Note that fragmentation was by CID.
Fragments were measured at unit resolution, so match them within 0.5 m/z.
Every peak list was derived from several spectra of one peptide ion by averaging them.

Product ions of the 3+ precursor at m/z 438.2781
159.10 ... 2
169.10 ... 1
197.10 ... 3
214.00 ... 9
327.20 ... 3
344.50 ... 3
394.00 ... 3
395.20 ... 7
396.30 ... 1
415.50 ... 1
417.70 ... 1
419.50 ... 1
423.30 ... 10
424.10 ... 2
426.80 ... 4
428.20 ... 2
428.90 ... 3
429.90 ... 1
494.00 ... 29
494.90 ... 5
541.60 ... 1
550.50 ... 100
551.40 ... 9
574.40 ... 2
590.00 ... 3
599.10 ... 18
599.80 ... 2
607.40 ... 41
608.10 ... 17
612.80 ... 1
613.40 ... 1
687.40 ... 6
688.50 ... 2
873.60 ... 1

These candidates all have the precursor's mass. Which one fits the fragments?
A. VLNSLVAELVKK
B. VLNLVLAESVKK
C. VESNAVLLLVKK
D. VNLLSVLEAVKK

The peptide is VNLLSVLEAVKK (D).

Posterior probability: 0.99
Ions assigned: y10^2 at 550.50, y11^2 at 607.40, y9^2 at 494.00, b4-17 at 423.30, b2 at 214.00, y6 at 687.40, b2-17 at 197.10, y6^2 at 344.50, b3 at 327.20, y7^2 at 394.00, b4-17 iso1 at 424.10, y5 at 574.40, y6 iso1 at 688.50, y8 at 873.60